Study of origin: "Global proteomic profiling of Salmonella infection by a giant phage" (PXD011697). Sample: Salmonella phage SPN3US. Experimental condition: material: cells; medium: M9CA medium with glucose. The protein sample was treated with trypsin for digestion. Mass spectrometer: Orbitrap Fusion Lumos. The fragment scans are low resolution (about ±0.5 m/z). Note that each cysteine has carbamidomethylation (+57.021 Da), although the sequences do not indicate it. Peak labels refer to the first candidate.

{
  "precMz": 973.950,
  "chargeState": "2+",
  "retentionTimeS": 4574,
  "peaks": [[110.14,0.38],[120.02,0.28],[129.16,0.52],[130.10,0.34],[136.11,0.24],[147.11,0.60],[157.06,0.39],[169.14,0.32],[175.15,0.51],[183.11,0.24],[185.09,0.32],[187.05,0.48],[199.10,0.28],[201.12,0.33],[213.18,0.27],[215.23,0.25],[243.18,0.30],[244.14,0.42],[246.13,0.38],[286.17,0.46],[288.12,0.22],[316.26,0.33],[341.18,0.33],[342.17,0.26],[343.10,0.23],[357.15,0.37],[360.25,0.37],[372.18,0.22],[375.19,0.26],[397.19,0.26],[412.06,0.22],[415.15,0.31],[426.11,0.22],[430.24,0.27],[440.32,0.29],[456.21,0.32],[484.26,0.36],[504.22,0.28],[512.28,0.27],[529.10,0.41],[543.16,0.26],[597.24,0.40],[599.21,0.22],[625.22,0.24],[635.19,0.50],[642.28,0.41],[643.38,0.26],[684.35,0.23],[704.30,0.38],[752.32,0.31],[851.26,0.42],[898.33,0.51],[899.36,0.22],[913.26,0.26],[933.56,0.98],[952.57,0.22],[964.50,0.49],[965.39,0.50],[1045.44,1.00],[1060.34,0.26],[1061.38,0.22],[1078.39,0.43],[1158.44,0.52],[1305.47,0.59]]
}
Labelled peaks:
- 175.15: y1
- 360.25: y3
- 635.19: y5
- 851.26: y7
- 964.50: y8
- 1078.39: y9
- 1305.47: y11
- 213.18: b2
- 341.18: b3
- 456.21: b4
- 642.28: b6
- 157.06: y1-18
- 1060.34: y9-18
- 625.22: b6-17
- 752.32: b7-18
- 185.09: a2
- 120.02: immonium F
- 1061.38: y9-18 13C
First choice: PDQDGEQVNLTDFQGQR
Probability correct: 0.99
Alternative assignments: none
PTMs: none | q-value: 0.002 | Observed mass: 1945.885 Da | Residues whose order the peaks leave open: P1-D2, G5-E6, Q7-V8, T11-D12, F13-Q14, G15-Q16